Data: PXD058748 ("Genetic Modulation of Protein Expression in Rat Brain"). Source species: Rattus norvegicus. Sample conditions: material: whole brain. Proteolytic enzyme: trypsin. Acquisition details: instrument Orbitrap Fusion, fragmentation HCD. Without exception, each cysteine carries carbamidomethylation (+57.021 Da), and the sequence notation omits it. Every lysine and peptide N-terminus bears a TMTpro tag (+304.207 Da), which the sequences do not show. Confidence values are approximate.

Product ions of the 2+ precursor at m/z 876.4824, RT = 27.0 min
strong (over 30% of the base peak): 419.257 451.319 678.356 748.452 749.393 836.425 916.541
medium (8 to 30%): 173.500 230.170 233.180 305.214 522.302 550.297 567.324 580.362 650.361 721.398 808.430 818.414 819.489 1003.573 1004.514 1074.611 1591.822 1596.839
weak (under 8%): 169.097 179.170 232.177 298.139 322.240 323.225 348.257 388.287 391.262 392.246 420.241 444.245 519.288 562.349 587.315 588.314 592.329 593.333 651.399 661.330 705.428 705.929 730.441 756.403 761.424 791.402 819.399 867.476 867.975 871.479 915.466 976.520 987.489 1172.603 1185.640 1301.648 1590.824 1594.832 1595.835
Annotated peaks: 451.32 y1, 580.36 y2, 651.40 y3, 748.45 y4, 819.49 y5, 916.54 y6, 1003.57 y7, 1074.61 y8, 419.26 b1, 550.30 b2, 678.36 b3, 749.39 b4, 836.43 b5, 1004.51 b7, 1172.60 b9, 1301.65 b10, 562.35 y2-H2O, 730.44 y4-H2O, 1185.64 y9-NH3, 661.33 b3-NH3, 818.41 b5-H2O, 819.40 b5-NH3, 915.47 b6-H2O, 987.49 b7-NH3, 391.26 a1, 522.30 a2, 650.36 a3, 721.40 a4, 808.43 a5, 976.52 a7, 867.48 p-H2O^2, 867.98 p-NH3^2, 169.10 PA internal, 298.14 PAE internal, 305.21 whole tag
Plausible peptides:
- NMQASPAPAEK [near certain]
Modifications: only the fixed ones
Chemical formula: C63[13C]14H128N16[15N]4O23S
Precursor mass error: -1.7 ppm
Matched intensity: 79%
Bonds covered: 10 of 10
From protein: Zinc phosphodiesterase ELAC protein 2 (Elac2, Q8CGS5)
Taxon: Rattus norvegicus
Neutral mass: 1750.950 Da
Residues whose order the peaks leave open: none